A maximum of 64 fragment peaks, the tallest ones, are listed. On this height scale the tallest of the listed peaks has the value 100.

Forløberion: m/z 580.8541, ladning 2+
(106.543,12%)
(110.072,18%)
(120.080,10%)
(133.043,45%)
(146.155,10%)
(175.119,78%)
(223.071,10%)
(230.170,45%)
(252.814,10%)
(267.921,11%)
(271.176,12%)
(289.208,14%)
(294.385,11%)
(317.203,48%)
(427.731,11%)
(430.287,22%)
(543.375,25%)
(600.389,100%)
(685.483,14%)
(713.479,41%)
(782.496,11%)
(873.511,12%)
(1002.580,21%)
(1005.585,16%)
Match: [+229.1629]-SLLGIC[+57.0215]LR
Posterior probability: 99%
Calculated mass: 1159.6950 Da | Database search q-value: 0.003 | From protein: Hepatocyte growth factor receptor (MET, P08581) | Location: 1141-1148 | Neutral mass: 1159.694 Da | Cleavage: one end was not made by the enzyme | Order not fixed by the main ion series: none
Peaks accounted for: y1 at 175.119 | b1 at 317.203 | b2 at 430.287 | b3 at 543.375 | b4 at 600.389 | b5 at 713.479 | b6 at 873.511 | y2-NH3 at 271.176 | a1 at 289.208 | a5 at 685.483 | Imm-C(cam) at 133.043 | intact tag at 230.170

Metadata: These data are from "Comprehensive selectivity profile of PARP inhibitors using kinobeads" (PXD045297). Sampled organism(s): Homo sapiens. Kinobeads competition pull-down with PARP inhibitors (olaparib, talazoparib, niraparib) in a lysate mix of human cell lines and placenta, in a 9-point dose-response with TMT quantification. The aim is to find kinase off-targets of each inhibitor. Conditions of this sample: material: lysate mix of HEK293, K-562, HepG2 cells and placenta; method: kinobeads pull-down, TMT labelled. For digestion, trypsin was used.